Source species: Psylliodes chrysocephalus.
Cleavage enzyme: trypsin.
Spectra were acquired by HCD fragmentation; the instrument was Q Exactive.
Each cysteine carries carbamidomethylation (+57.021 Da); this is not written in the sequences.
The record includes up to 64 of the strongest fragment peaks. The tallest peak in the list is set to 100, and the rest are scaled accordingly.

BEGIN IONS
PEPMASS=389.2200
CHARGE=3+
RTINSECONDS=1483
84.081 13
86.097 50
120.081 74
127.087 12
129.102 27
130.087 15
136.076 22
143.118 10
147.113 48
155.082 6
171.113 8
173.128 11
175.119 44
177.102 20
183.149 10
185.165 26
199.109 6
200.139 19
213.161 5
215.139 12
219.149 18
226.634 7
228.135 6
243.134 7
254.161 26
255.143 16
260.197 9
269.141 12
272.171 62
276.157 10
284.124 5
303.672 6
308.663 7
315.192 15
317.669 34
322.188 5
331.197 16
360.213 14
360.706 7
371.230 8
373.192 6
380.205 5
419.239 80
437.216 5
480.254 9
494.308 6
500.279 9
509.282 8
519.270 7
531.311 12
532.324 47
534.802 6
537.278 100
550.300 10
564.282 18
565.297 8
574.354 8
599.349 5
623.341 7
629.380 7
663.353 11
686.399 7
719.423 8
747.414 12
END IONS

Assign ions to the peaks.
y1 175.12
y2 272.17
y3 419.24
y4 532.32
y5 629.38
y5²⁺ 315.19
y6 686.40
y9²⁺ 534.80
b2 254.16
b4 480.25
b5 537.28
b5²⁺ 269.14
b6²⁺ 317.67
b7 747.41
y2-NH3 255.14
b5-H2O 519.27
b6-H2O²⁺ 308.66
a5 509.28
a7 719.42
int(GP-CO) 127.09
int(GP) 155.08
int(PEG) 284.12
L/I immonium 86.10
F immonium 120.08

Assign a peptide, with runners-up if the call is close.
PRPEGPLFPR
Confidence: very high, 99%

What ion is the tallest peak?
The peak at m/z 537.278 is the ion b5, which here means the first 5 residues (PRPEG), charge 1+.

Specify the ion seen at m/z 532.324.
For m/z 532.324, the assignment is y4: the last 4 residues (LFPR), charge 1+.

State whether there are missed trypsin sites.
There are none.

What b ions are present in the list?
b2, b4, b5, b6 and b7.